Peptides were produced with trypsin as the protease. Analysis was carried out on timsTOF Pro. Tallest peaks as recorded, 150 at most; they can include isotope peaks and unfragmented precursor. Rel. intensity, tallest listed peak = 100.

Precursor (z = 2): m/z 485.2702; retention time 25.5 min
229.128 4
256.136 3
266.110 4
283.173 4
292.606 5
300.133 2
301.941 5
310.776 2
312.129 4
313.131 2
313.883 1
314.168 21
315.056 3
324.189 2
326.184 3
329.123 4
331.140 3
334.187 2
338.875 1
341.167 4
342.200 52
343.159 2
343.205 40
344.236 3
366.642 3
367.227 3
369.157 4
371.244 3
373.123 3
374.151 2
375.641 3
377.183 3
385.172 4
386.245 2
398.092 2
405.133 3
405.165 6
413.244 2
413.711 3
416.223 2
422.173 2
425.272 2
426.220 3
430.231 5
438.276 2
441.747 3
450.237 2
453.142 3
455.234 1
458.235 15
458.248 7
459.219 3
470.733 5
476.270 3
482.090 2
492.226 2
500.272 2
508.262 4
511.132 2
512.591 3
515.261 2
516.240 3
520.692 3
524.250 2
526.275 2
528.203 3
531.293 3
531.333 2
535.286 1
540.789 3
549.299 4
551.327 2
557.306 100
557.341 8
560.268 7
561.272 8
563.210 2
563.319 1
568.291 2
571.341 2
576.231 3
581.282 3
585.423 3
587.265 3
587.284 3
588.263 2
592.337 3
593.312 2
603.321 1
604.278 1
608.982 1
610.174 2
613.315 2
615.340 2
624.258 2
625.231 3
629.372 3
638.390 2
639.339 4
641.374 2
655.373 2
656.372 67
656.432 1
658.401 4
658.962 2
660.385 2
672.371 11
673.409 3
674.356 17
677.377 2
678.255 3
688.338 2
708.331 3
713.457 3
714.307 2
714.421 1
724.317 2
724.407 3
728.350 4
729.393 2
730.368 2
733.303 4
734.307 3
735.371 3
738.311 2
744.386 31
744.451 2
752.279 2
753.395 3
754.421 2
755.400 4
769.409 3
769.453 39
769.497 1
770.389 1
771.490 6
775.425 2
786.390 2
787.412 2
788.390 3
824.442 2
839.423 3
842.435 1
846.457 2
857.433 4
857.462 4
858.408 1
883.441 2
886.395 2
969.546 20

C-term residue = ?
Arginine, symbol R.

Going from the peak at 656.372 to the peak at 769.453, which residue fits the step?
The gap is 113.081, which matches leucine or isoleucine (L/I), residue mass 113.084.

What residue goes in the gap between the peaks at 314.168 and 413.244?
It works out to 99.076, which fits valine (V) (residue mass 99.068).

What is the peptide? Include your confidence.
AELVVDPAR (98%)

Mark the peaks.
| m/z | ion |
|---|---|
| 557.31 | y5 |
| 656.37 | y6 |
| 342.20 | int(ELV) |
| 769.45 | y7 |
| 314.17 | b3 |
| 458.24 | y4 |
| 229.13 | y2-NH3 |
| 639.34 | y6-NH3 |
| 476.27 | p-H2O++ |
| 326.18 | y3-NH3 |
| 324.19 | int(ELV-H2O) |
| 413.24 | b4 |

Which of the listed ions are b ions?
b3 and b4.

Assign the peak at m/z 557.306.
The annotation at m/z 557.306 is y5, which stands for the last 5 residues (VDPAR), charge 1+.

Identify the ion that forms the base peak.
m/z 557.306: y5, the last 5 residues (VDPAR), charge 1+.

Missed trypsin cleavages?
No missed sites.